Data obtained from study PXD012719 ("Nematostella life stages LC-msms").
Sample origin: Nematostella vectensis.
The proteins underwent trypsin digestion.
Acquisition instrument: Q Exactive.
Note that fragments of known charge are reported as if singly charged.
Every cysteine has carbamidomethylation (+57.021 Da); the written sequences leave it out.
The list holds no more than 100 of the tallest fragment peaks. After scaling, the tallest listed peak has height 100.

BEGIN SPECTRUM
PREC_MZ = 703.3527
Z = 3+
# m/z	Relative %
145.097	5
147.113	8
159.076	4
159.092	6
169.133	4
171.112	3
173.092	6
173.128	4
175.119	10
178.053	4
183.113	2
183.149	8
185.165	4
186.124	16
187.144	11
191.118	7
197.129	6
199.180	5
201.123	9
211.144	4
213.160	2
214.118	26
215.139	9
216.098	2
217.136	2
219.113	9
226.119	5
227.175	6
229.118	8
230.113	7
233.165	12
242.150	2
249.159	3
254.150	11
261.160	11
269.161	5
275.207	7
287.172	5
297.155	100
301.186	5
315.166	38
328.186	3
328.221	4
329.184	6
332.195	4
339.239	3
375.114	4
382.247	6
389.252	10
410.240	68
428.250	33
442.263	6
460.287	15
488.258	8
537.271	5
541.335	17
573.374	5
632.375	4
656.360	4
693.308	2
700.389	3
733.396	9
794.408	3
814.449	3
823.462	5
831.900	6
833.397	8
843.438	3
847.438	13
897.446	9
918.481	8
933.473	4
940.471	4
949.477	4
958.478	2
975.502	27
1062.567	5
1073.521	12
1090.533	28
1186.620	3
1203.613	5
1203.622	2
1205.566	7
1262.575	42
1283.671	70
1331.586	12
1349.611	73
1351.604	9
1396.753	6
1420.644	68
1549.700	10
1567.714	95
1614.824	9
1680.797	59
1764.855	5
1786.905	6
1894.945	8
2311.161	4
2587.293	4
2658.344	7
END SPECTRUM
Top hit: (+43.01)-GLTLLFASGDDGANCIANKK (0.90)
Modifications: carbamylation on the N-terminus; Formula: C89H146N26O31S; Calculated monoisotopic mass: 2107.0368 Da; Precursor error: -0.3 ppm; Backbone bonds with an ion: 18 of 19; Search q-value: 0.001; Protein match: Tripeptidyl-peptidase 1 (NEMVEDRAFT_v1g242624, A7S3J9); Taxon: Nematostella vectensis; Order not shown by the fragments: G1-L2
Marked peaks: {"147.113": "y1", "275.207": "y2", "389.252": "y3", "460.287": "y4", "573.374": "y5", "733.396": "y6", "847.438": "y7", "918.481": "y8", "975.502": "y9", "488.258": "y9²⁺", "1090.533": "y10", "1205.566": "y11", "1262.575": "y12", "1349.611": "y13", "1420.644": "y14", "1567.714": "y15", "1680.797": "y16", "897.446": "y17²⁺", "1894.945": "y18", "214.118": "b2", "315.166": "b3", "428.250": "b4", "541.335": "b5", "958.478": "y9-NH3", "1331.586": "y13-H2O", "1549.700": "y15-H2O", "831.900": "y16-H2O²⁺", "297.155": "b3-H2O", "410.240": "b4-H2O", "186.124": "a2", "287.172": "a3", "159.076": "internal AS", "187.144": "internal LT-CO", "191.118": "internal FA-CO", "197.129": "internal LT-H2O", "199.180": "internal LL-CO", "215.139": "internal LT", "216.098": "internal ASG", "219.113": "internal FA", "227.175": "internal LL", "233.165": "internal LF-CO", "261.160": "internal LF", "328.221": "internal LTL", "332.195": "internal LFA", "375.114": "internal SGDD"}